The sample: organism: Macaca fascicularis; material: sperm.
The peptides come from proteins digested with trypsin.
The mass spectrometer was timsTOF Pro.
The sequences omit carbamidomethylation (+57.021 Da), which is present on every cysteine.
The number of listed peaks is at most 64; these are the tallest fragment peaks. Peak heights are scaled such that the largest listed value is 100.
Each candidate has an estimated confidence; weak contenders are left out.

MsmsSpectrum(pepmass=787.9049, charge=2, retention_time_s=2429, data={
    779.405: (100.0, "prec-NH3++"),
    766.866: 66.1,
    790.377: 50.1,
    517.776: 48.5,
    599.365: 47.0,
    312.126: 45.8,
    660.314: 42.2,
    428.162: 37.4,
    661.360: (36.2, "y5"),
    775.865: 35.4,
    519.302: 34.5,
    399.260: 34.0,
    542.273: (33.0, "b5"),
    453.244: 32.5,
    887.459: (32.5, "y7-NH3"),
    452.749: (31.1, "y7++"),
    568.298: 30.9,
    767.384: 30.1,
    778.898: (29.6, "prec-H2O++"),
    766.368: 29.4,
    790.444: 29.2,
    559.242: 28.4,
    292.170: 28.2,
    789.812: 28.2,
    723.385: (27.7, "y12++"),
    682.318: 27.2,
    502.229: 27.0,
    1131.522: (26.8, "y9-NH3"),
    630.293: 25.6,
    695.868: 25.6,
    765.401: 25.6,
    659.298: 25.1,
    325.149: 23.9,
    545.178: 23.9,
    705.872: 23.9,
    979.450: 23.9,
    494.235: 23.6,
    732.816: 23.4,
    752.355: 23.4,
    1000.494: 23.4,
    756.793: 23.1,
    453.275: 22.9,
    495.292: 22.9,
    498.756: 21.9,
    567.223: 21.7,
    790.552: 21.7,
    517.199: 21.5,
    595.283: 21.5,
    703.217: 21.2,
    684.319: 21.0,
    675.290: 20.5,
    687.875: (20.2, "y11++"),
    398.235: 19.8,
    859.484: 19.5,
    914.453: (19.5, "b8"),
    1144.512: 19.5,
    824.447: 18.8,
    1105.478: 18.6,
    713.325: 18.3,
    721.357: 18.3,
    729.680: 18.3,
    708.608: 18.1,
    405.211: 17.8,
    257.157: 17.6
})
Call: EALLDESRPLFER
Estimated confidence: probable
Alternatives: -
Molecular formula: C69H111N19O23 | Theoretical neutral mass: 1573.8100 Da | Error: -9.4 ppm | Explained intensity: 20% | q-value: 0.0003